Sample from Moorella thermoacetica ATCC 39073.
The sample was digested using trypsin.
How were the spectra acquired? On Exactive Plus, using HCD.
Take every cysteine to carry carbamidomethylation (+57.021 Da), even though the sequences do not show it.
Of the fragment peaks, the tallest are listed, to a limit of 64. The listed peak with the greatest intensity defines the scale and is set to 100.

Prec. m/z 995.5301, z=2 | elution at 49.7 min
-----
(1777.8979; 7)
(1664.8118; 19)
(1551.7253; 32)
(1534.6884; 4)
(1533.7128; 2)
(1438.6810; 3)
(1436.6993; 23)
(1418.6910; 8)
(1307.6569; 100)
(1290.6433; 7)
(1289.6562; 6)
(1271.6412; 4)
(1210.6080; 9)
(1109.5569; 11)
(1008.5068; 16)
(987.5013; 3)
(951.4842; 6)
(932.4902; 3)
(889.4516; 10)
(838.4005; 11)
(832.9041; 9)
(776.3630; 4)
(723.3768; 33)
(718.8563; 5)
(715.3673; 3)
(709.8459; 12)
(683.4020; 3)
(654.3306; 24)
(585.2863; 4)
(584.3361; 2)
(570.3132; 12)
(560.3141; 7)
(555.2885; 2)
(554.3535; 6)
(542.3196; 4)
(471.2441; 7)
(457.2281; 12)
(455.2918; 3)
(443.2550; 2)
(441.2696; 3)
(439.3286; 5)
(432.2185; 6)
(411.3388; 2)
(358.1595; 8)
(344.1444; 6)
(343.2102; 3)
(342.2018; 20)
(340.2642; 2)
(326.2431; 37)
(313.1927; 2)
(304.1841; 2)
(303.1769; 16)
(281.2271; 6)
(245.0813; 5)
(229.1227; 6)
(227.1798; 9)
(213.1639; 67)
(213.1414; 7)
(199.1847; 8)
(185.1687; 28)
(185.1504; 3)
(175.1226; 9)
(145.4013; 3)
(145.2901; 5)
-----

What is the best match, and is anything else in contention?
VIILDEPTTGLDYKEQR
Reliability: near certain, 99%
Alternative assignments: none

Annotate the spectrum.
303.1769 y2 | 432.2185 y3 | 560.3141 y4 | 723.3768 y5 | 838.4005 y6 | 951.4842 y7 | 1008.5068 y8 | 1109.5569 y9 | 555.2885 y9++ | 1210.6080 y10 | 1307.6569 y11 | 654.3306 y11++ | 1436.6993 y12 | 718.8563 y12++ | 1551.7253 y13 | 776.3630 y13++ | 1664.8118 y14 | 832.9041 y14++ | 1777.8979 y15 | 889.4516 y15++ | 326.2431 b3 | 439.3286 b4 | 554.3535 b5 | 683.4020 b6 | 1289.6562 y11-H2O | 1290.6433 y11-NH3 | 1418.6910 y12-H2O | 709.8459 y12-H2O++ | 1533.7128 y13-H2O | 1534.6884 y13-NH3 | 342.2018 internal-ILD | 358.1595 internal-LDE | 471.2441 internal-ILDE | 585.2863 internal-PTTGLD

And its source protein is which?
ABC transporter related protein (Moth_0707, Q2RKL4), residues 456 to 472; number of other genes with the same peptide: 2.

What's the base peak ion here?
m/z 1307.6569 is labelled y11, which refers to the last 11 residues (PTTGLDYKEQR), charge 1+.